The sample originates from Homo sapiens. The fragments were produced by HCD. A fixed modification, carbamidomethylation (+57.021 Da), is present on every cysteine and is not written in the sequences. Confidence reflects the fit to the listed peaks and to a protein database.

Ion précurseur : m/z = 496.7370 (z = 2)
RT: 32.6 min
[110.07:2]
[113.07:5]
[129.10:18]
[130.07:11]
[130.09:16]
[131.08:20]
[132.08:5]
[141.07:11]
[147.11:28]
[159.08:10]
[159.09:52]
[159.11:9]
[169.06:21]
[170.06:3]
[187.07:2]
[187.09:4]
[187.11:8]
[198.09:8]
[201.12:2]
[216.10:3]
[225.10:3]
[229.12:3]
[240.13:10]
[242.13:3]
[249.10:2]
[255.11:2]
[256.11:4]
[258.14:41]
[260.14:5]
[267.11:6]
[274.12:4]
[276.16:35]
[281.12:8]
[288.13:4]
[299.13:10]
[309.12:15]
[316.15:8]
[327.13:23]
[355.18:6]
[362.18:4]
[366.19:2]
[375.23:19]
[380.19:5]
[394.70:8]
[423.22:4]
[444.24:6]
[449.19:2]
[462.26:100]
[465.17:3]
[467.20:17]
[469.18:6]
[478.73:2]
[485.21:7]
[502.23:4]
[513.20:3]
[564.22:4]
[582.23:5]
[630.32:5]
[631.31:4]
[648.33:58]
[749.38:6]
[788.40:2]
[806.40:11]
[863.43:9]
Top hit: EGGTWSVEK
Est. probability: 99%
Next best: none in contention
Modifications: none
Chemical formula: C43H65N11O16
Calculated mass: 991.4611 Da
Share of listed intensity explained: 74%
Protein match: Methanethiol oxidase (SELENBP1, Q13228)
Residues: 281-289
Protein's organism: Homo sapiens
Explained peaks:
* 147.11 = y1
* 276.16 = y2
* 375.23 = y3
* 462.26 = y4
* 648.33 = y5
* 749.38 = y6
* 806.40 = y7
* 863.43 = y8
* 187.07 = b2
* 129.10 = y1-H2O
* 130.09 = y1-NH3
* 258.14 = y2-H2O
* 444.24 = y4-H2O
* 630.32 = y5-H2O
* 631.31 = y5-NH3
* 316.15 = y5-NH3++
* 366.19 = y6-H2O++
* 788.40 = y7-H2O
* 394.70 = y7-H2O++
* 423.22 = y8-H2O++
* 169.06 = b2-H2O
* 327.13 = b4-H2O
* 159.08 = a2
* 216.10 = a3
* 159.11 = internal SV-CO
* 187.11 = internal SV
* 201.12 = internal VE-CO
* 229.12 = internal VE
* 256.11 = internal WS-H2O
* 260.14 = internal TW-CO
* 274.12 = internal WS
* 288.13 = internal TW
* 502.23 = internal WSVE
* 159.09 = Imm-W